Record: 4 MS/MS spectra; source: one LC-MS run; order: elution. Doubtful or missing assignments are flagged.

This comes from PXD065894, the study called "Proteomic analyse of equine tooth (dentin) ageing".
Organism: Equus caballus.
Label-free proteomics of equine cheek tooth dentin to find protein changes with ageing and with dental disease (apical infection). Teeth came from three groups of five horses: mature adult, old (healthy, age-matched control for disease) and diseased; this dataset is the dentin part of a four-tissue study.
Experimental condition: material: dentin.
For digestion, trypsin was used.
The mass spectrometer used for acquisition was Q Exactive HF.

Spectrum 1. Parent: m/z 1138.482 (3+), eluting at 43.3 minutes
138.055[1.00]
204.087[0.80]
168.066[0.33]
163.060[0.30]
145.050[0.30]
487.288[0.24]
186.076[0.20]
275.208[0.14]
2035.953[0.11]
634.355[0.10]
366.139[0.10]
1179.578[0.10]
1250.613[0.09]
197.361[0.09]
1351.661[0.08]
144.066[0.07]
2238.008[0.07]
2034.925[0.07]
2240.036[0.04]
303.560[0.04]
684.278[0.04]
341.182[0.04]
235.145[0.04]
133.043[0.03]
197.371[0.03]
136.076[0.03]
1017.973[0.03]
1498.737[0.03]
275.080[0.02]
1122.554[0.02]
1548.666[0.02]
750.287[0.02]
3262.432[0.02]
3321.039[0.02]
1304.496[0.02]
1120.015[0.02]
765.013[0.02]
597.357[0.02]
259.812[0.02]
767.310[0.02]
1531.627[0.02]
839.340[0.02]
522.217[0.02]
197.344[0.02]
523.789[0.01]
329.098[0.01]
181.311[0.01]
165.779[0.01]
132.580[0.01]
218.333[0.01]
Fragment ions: 275.21 = y2, 487.29 = y4, 634.36 = y5, 1122.55 = y10, 1179.58 = y11, 1250.61 = y12, 1351.66 = y13, 1498.74 = y14, 684.28 = b5, 1548.67 = b14, 767.31 = b6-H2O, 839.34 = b7-NH3, 1531.63 = b14-NH3, 235.15 = a2, 138.06 = HexNAc fragment, 144.07 = HexNAc fragment, 168.07 = HexNAc-2H2O, 186.08 = HexNAc-H2O, 204.09 = HexNAc, 366.14 = HexHexNAc, 1017.97 = Y0(2+), 2034.93 = Y0, 2238.01 = Y1, 275.08 = int(C(+57.02)N), 341.18 = int(PDK), 133.04 = C(cam) immonium, 136.08 = Y immonium
Ranked matches: {"VYC(+57.02)N(+1378.48)FTAGGATC(+57.02)VFPDKK": "90%"}
Elemental formula: C142H221N25O67S2; Calculated monoisotopic mass: 3412.4096 Da; Protein's organism: Equus caballus; Measured neutral mass: 3412.424 Da; Order taken from the database: V1-N4, G9-V13, P15-D16

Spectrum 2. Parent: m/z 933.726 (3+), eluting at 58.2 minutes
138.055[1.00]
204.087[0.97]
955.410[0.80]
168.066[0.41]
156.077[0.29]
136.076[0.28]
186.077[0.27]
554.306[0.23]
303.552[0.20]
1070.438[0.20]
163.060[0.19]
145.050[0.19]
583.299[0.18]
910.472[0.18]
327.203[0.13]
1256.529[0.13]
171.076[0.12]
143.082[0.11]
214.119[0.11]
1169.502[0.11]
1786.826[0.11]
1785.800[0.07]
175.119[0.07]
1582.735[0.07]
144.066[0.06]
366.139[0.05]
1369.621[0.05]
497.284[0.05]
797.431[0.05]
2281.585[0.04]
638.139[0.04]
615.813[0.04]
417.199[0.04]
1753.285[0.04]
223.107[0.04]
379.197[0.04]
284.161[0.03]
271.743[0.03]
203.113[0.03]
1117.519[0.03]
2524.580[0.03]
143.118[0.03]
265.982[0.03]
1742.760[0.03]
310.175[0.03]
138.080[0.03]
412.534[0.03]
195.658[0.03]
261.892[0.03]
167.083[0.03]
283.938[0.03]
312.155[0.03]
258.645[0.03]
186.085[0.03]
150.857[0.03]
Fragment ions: 175.12 = y1, 583.30 = y4, 955.41 = y7, 1070.44 = y8, 1169.50 = y9, 1256.53 = y10, 1369.62 = y11, 214.12 = b2, 327.20 = b3, 310.18 = b3-NH3, 138.06 = HexNAc fragment, 144.07 = HexNAc fragment, 168.07 = HexNAc-2H2O, 186.08 = HexNAc-H2O, 204.09 = HexNAc, 366.14 = HexHexNAc, 1582.74 = Y0, 1785.80 = Y1, 312.16 = int(VDP)
Ranked matches: {"VN(+1216.42)LSVDPC(+57.02)DNFFR": "90%"}
Elemental formula: C115H179N21O57S; Calculated monoisotopic mass: 2798.1474 Da; Protein's organism: Equus caballus; Measured neutral mass: 2798.156 Da; Order taken from the database: V1-N2, P7-D9, N10-F12

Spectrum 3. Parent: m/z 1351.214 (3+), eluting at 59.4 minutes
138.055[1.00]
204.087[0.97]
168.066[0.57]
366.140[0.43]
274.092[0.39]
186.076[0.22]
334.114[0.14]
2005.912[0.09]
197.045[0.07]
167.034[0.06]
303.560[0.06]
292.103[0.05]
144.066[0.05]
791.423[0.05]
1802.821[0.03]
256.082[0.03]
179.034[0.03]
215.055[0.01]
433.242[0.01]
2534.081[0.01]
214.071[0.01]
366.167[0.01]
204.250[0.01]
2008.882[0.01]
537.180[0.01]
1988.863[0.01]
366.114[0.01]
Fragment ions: none made
Ranked matches: unknown
Measured neutral mass: 4050.620 Da

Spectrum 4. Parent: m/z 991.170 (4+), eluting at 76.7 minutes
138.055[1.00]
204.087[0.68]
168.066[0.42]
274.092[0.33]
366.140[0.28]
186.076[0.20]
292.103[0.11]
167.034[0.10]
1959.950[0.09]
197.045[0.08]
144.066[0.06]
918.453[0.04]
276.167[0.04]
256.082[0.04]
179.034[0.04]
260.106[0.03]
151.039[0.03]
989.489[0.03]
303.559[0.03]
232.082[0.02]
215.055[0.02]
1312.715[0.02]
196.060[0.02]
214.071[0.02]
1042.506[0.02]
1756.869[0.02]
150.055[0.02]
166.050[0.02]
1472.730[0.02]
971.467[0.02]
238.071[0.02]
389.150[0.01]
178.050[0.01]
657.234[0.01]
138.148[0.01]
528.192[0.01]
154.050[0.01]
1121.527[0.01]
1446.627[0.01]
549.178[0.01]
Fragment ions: 276.17 = y2, 260.11 = b2, 971.47 = b8, 1042.51 = b9, 1121.53 = b10-H2O, 138.06 = HexNAc fragment, 144.07 = HexNAc fragment, 168.07 = HexNAc-2H2O, 186.08 = HexNAc-H2O, 204.09 = HexNAc, 274.09 = NeuAc-H2O, 292.10 = NeuAc, 366.14 = HexHexNAc, 528.19 = Hex2HexNAc, 657.23 = HexHexNAcNeuAc, 1756.87 = Y0, 1959.95 = Y1, 389.15 = int(C(+57.02)LD), 549.18 = int(C(+57.02)LDC(+57.02))
Ranked matches: {"VC(+57.02)LDC(+57.02)PLLAPLN(+2204.77)DTR": "90%"}
Elemental formula: C158H261N27O85S2; Calculated monoisotopic mass: 3960.6372 Da; Protein's organism: Equus caballus; Measured neutral mass: 3960.651 Da; Order taken from the database: V1-C2, L3-L8, P10-D13, T14-R15